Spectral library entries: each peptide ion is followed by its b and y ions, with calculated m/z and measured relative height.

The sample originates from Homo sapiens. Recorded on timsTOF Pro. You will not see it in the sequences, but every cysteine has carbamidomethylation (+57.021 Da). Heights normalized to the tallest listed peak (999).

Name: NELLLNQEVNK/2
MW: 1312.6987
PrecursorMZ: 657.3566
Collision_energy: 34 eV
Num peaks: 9
261.156 462 y2
357.177 820 b3
360.224 971 y3
470.261 999 b4
697.388 952 b6
731.368 839 y6
844.452 537 y7
957.536 933 y8
1070.620 519 y9

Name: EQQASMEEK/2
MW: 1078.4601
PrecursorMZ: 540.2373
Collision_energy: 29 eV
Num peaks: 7
276.155 722 y2
405.198 616 y3
536.238 589 y4
623.271 999 y5
694.308 955 y6
822.366 544 y7
933.362 562 b8

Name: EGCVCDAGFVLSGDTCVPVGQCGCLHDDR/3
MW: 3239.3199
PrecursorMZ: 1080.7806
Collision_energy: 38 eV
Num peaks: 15
347.102 491 b3
405.173 566 y3
446.170 673 b4
516.703 454 y8(2+)
609.243 780 y10(2+)
707.304 625 y12(2+)
849.287 545 b8
973.401 278 y17(2+)
1016.917 305 y18(2+)
1122.993 433 y20(2+)
1196.528 256 y21(2+)
1295.539 256 b12
1318.070 999 y24(2+)
1398.086 48 y25(2+)
1413.600 443 y12

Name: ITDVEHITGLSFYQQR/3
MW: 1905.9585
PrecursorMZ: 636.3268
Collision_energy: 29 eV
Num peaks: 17
431.236 941 y3
483.748 375 b9(2+)
594.299 740 y4
675.352 407 y11(2+)
695.336 883 b6
741.368 254 y5
808.420 254 b7
828.400 999 y6
846.921 539 y14(2+)
897.444 925 y15(2+)
941.484 217 y7
966.489 507 b9
998.505 349 y8
1099.553 338 y9
1166.605 201 b11
1212.637 180 y10
1313.674 243 b12

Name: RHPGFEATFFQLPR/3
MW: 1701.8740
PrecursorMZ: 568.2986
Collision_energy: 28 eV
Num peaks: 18
272.172 35 y2
294.167 420 b2
362.680 630 b6(2+)
385.256 529 y3
398.198 595 b7(2+)
448.242 443 b4
448.722 369 b8(2+)
513.314 470 y4
522.257 999 b9(2+)
595.310 218 b5
660.383 513 y5
724.353 241 b6
795.390 233 b7
807.451 323 y6
896.437 323 b8
908.499 82 y7
979.536 152 y8
1043.506 264 b9

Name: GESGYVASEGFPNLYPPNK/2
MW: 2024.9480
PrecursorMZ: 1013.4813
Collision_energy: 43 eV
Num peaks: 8
455.261 999 y4
494.188 651 b5
664.294 383 b7
731.409 511 y6
942.504 941 y8
1084.458 743 b11
1295.554 859 b13
1532.774 128 y14

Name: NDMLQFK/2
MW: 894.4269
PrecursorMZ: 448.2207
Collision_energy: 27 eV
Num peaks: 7
230.077 261 b2
294.181 338 y2
361.118 454 b3
422.240 702 y3
535.324 194 y4
666.364 679 y5
781.391 999 y6

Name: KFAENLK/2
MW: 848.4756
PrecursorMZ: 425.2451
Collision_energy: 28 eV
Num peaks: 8
260.197 417 y2
276.171 125 b2
374.240 502 y3
503.282 979 y4
574.320 999 y5
590.293 161 b5
703.377 241 b6
721.388 638 y6

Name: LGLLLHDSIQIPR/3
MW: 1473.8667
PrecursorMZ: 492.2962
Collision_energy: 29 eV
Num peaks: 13
272.172 835 y2
385.256 400 y3
483.262 999 y8(2+)
513.314 621 y4
539.804 635 y9(2+)
596.346 621 y10(2+)
626.398 342 y5
681.399 771 y12(2+)
713.430 578 y6
828.457 885 y7
849.483 64 b8
965.516 564 y8
1078.600 86 y9